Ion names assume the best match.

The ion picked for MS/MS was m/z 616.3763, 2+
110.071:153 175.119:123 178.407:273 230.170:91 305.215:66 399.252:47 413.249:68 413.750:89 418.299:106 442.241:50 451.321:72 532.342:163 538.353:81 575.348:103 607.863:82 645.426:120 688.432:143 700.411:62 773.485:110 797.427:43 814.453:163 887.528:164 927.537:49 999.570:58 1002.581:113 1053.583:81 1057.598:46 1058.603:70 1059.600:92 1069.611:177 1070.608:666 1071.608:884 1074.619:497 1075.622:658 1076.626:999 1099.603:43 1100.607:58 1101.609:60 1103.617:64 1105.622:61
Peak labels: 175.12 y1, 700.41 y6, 814.45 y7, 418.30 b1, 532.34 b2, 645.43 b3, 773.49 b4, 887.53 b5, 442.24 y4-NH3, 797.43 y7-NH3, 607.86 prec-NH3++, 305.22 tag ion
Proposed peptide: [+304.2071]-LNLQNIGR
Confidence: 99%
Competing matches: none
Modified residues: a TMTpro tag on the N-terminus
Calculated monoisotopic mass: 1230.7369 Da
Precursor error: +0.9 ppm
Bonds covered: 6 of 7
Protein: Ankyrin repeat and LEM domain-containing protein 2 (ANKLE2, Q86XL3)
Neutral mass: 1230.738 Da
Stretches of unproven order: I6-G7

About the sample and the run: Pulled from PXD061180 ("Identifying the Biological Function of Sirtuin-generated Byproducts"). The analysed material came from Homo sapiens. The peptides come from proteins digested with trypsin. Instrument = Orbitrap Fusion Lumos; fragmentation = HCD.